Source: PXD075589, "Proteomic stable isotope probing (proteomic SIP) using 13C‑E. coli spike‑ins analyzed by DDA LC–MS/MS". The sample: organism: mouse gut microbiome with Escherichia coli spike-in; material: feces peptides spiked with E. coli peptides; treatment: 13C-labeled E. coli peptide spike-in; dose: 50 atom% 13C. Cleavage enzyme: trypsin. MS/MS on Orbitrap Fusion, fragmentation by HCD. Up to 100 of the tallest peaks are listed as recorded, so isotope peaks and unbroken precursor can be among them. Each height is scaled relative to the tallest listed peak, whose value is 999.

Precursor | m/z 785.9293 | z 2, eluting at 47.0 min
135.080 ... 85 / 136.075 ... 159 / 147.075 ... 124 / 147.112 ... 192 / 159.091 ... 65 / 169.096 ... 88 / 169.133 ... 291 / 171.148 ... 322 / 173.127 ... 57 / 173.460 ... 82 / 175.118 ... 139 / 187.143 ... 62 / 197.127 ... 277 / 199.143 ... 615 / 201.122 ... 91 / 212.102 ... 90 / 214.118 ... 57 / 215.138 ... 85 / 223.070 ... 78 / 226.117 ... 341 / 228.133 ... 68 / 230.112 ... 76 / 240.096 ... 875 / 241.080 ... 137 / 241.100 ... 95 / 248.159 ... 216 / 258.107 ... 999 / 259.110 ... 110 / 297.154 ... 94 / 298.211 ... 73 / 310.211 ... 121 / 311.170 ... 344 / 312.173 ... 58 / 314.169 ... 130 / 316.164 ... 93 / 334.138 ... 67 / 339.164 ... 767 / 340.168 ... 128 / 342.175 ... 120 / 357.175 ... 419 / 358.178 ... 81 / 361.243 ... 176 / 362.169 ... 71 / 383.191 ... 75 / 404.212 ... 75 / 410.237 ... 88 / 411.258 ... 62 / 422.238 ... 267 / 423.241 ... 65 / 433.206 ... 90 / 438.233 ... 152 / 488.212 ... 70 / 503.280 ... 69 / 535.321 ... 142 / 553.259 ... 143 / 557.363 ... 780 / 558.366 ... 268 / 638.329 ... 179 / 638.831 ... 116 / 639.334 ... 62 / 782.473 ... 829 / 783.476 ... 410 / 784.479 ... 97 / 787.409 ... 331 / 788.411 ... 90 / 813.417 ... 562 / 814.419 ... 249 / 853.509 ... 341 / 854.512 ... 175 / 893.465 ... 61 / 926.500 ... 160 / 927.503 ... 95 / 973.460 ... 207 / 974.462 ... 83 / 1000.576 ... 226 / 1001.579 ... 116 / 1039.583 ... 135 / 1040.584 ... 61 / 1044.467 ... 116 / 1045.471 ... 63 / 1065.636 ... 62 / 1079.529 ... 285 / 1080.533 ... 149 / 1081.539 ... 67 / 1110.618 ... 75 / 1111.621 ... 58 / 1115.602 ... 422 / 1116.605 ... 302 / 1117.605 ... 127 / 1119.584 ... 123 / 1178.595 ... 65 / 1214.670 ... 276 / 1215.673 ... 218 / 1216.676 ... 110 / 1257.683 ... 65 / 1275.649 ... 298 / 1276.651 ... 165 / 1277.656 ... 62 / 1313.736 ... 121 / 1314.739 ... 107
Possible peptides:
1. EVQVDFAPQPVITK (75%)
Measured neutral mass: 1569.844 Da
Fragment assignments: 782.47: y7, 557.36: y5, 339.16: b3-18, 1115.60: y10, 357.18: b3, 783.48: y7 iso1, 853.51: y8, 1116.61: y10 iso1, 1214.67: y11, 558.37: y5 iso1, 422.24: int(PQPV), 1000.58: y9, 1215.67: y11 iso1, 248.16: y2, 147.11: y1, 361.24: y3, 854.51: y8 iso1, 438.23: b4-18, 553.26: b5-18, 535.32: int(PQPVI), 340.17: b3-18 iso1, 1117.61: y10 iso2, 310.21: int(PVI), 1001.58: y9 iso1, 1216.68: y11 iso2, 784.48: y7 iso2, 297.15: int(APQ), 316.16: int(FAP), 201.12: a2, 433.21: int(VDFA), 358.18: b3 iso1, 362.17: int(VDF), 334.14: int(DFA), 423.24: int(PQPV) iso1, 411.26: int(PVIT)